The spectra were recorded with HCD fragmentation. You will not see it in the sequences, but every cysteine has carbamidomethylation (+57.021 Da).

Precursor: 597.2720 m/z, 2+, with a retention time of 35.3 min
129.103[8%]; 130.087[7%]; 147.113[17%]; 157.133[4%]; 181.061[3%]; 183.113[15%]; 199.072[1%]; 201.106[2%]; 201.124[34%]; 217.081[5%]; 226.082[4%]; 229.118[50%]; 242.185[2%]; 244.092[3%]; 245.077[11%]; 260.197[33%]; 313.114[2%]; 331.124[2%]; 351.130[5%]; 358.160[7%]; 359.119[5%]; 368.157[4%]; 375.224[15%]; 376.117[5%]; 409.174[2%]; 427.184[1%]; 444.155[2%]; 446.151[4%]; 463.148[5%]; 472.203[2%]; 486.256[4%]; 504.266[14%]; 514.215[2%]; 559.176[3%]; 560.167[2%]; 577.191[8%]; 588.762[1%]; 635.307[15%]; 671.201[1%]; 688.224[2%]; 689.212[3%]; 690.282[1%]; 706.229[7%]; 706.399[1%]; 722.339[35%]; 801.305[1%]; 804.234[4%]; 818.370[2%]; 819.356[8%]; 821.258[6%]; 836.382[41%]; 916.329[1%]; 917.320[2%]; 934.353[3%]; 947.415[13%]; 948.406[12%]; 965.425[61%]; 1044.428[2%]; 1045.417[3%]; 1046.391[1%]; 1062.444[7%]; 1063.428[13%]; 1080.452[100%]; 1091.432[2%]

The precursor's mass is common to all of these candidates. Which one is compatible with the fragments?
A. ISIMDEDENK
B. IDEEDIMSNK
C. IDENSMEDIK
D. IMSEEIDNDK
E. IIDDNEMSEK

Candidate C: IDENSMEDIK. The b and y ions that match come to 3 for A, 6 for B, 14 for C, 3 for D and 2 for E.

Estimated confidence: confident, 99%
Ion assignments: 1080.452: y9; 965.425: y8; 229.118: b2; 836.382: y7; 722.339: y6; 201.124: a2; 260.197: y2; 147.113: y1; 375.224: y3; 635.307: y5; 504.266: y4; 947.415: y8-18; 1063.428: y9-17; 948.406: y8-17; 245.077: internal DE; 819.356: y7-17; 129.103: y1-18; 358.160: b3; 1062.444: y9-18; 130.087: y1-17; 217.081: internal DE-28; 359.119: internal DEN; 463.148: internal SMED; 376.117: internal MED; 486.256: y4-18; 446.151: internal DENS; 226.082: internal EN-18; 934.353: b8; 244.092: internal EN; 313.114: internal ENS-18; 917.320: b8-17; 818.370: y7-18; 242.185: y2-18; 331.124: internal ENS; 472.203: b4; 588.762: parent-17^2; 690.282: b6; 801.305: b7-18; 916.329: b8-18